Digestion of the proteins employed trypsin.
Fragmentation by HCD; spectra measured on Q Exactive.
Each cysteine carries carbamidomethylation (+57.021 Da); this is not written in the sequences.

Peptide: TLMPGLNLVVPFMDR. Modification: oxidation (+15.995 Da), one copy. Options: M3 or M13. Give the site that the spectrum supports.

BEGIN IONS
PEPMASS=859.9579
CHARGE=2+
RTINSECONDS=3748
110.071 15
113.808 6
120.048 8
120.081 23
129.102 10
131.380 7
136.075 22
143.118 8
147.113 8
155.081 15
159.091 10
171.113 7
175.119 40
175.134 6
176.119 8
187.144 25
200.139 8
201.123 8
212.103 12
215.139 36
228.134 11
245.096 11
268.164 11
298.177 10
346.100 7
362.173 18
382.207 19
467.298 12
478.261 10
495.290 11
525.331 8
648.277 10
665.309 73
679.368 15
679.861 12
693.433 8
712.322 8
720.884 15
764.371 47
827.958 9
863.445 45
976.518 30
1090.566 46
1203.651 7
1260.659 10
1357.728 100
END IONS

The modification is assigned to M3: TLM[+15.9949]PGLNLVVPFMDR. M3 accounts for y5 at 665.309, y6 at 764.371 and y12 at 1357.728, which M13 cannot do.

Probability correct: 99%
Peak labels: 1357.728 (y12); 665.309 (y5); 764.371 (y6); 1090.566 (y9); 863.445 (y7); 175.119 (y1); 215.139 (b2); 976.518 (y8); 187.144 (a2); 120.081 (Imm-F); 382.207 (int. PGLN); 362.173 (b3); 155.081 (int. PG); 679.368 (y12(2+)); 245.096 (int. M[+15.9949]P); 495.290 (int. PGLNL); 268.164 (int. PGL); 228.134 (int. LN); 298.177 (b3-CH4SO); 1260.659 (y11); 648.277 (y5-NH3); 143.118 (int. GL-CO); 200.139 (int. LN-CO); 1203.651 (y10); 171.113 (int. GL)